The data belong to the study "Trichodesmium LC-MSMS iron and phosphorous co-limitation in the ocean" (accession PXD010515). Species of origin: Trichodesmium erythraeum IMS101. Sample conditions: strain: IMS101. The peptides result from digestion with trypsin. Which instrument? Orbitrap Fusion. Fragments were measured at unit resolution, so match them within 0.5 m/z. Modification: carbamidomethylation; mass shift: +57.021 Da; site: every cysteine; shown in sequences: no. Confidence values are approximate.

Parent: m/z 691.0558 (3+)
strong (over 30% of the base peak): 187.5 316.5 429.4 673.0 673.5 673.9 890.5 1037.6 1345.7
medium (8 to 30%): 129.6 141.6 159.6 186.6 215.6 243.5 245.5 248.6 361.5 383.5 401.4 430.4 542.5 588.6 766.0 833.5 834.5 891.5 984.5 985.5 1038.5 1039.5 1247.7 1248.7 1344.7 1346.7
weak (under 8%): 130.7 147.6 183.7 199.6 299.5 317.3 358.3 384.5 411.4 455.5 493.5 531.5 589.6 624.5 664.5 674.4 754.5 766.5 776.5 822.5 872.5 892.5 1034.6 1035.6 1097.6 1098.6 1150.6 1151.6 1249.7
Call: ADELIGKPPIFGGSTGGLLTK (0.99)
Calculated mass: 2070.1361 Da
Precursor error: +4.6 ppm
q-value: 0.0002
Source protein: Photosystem I reaction center subunit II (Tery_3791, Q10Y37)
Residues: 2-22
Measured neutral mass: 2070.146 Da
Order not shown by the fragments: A1-E3, I5-K7, S14-T15, G17-L18, L19-K21
Peak assignments: b3 (316.5) | y3 (361.5) | b4 (429.4) | b4+i (430.4) | y5 (531.5) | b5 or y17-H2O^3 (542.5) | y6 (588.6) | y6+i (589.6) | y13^2 (624.5) | y14^2 (673.0) | y8 (776.5) | y9 (833.5) | y9+i (834.5) | y10-H2O (872.5) | y10 (890.5) | y10+i (891.5) | b10 (1034.6) | b10+i (1035.6) | y11 (1037.6) | y11+i (1038.5) | y12 (1150.6) | y12+i (1151.6) | y13 (1247.7) | y14 (1344.7)